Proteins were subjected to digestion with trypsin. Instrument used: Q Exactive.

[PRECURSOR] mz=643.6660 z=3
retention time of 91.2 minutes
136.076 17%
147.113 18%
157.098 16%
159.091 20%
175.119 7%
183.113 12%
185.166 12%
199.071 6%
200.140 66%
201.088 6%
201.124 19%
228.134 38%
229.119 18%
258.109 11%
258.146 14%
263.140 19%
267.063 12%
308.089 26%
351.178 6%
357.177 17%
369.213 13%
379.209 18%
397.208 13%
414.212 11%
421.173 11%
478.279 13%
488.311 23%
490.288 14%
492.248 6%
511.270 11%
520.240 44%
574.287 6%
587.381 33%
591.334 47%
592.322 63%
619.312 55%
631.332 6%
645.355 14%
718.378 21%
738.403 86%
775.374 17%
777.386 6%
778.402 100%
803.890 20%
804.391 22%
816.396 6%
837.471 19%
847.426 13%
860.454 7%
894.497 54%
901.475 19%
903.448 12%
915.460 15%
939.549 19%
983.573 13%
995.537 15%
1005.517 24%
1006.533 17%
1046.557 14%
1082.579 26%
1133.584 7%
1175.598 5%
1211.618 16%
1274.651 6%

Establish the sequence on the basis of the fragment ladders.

Precursor record: m/z 643.6660 | charge 3+ | neutral mass 1927.976 Da.

Series: y; read from: C-terminus; start: water plus a proton (19.018):
y1 147.113: +128.095 = K
y? 490.288: +343.175 = an unresolved gap
y? 591.334: +101.046 = T
y? 738.403: +147.069 = F
y? 837.471: +99.068 = V
y? 894.497: +57.026 = G
y? 995.537: +101.040 = T
y? 1082.579: +87.042 = S
y? 1211.618: +129.039 = E
Gap between the last y ion and the whole peptide (MH+): 717.37 = an unresolved gap

b-ion series, N-terminus onward, starting at 1.007 (a proton):
b? 157.098: +156.091 = perhaps R, or G + V (order unknown)
b? 228.134: +71.036 = A
b? 357.177: +129.043 = E
b? 520.240: +163.063 = Y
b? 619.312: +99.072 = V
b? 718.378: +99.066 = V
b? 847.426: +129.048 = E

Partial sequence: {156.091}AEYVVESTGVFT{343.175}K.

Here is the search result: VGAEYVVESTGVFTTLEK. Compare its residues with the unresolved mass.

156.091 Da is VG, whose residues add up to 156.090.
343.175 Da is TLE, whose residues add up to 343.174.
Its calculated mass is 1927.978 Da, and the precursor gives 1927.976.

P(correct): 99%
Matched peaks: imm Y at 136.08 | y1 at 147.11 | b2 at 157.10 | a3 at 200.14 | int. AE at 201.09 | int. VE-CO at 201.12 | b3 at 228.13 | int. VE at 229.12 | int. GAE at 258.11 | y2-H2O at 258.15 | int. YV at 263.14 | b4 at 357.18 | int. GAEY at 421.17 | y4 at 490.29 | a5 at 492.25 | b5 at 520.24 | y5 at 591.33 | b6 at 619.31 | b7 at 718.38 | y6 at 738.40 | y14-NH3(2+) at 778.40 | y7 at 837.47 | b8 at 847.43 | y8 at 894.50 | y17(2+) at 915.46 | y9 at 995.54 | y10 at 1082.58 | y11 at 1211.62